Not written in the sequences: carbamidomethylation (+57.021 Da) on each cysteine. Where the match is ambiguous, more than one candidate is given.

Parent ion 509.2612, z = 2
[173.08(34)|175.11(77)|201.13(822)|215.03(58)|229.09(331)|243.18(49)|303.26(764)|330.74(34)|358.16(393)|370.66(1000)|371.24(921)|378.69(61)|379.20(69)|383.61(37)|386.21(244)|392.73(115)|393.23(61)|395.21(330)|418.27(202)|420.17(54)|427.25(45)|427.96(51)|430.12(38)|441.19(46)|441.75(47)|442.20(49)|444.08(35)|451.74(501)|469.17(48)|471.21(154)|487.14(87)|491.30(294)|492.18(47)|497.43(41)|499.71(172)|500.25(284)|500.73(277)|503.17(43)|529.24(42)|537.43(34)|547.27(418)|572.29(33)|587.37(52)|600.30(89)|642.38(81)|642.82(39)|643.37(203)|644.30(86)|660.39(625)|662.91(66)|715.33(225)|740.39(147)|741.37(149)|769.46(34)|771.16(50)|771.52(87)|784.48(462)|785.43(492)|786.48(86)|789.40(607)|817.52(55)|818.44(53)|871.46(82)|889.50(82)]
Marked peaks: 303.26 -> y2, 418.27 -> y3, 547.27 -> y4, 660.39 -> y5, 330.74 -> y5++, 789.40 -> y6, 395.21 -> y6++, 451.74 -> y7++, 229.09 -> b2, 358.16 -> b3, 471.21 -> b4, 600.30 -> b5, 715.33 -> b6, 871.46 -> b7, 529.24 -> y4-H2O, 642.38 -> y5-H2O, 643.37 -> y5-NH3, 386.21 -> y6-H2O++, 201.13 -> a2, 572.29 -> a5, 500.25 -> p-H2O++, 644.30 -> y5-NH3 M+1
Suggested sequence: DIELEDRK 0.99
Mods: none | Calculated monoisotopic mass: 1016.5138 Da | Error: -5.9 ppm | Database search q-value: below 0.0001 | Source protein: Uncharacterized protein (AB1Y20_020727, A0AB34JUF9) | Location: 84-91 | Protein's organism: Prymnesium parvum | Observed mass: 1016.508 Da | Stretches of unproven order: none

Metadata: The sample was prepared from Prymnesium parvum. Recorded for this sample: strain: 12B1; material: lyophilized cell pellet; extract: tryptic peptides (urea/SDS lysate). Digestion protease: trypsin. Tandem mass spectra were obtained on Orbitrap Fusion by means of CID fragmentation. Fragment masses are of low resolution, good to about 0.5 m/z.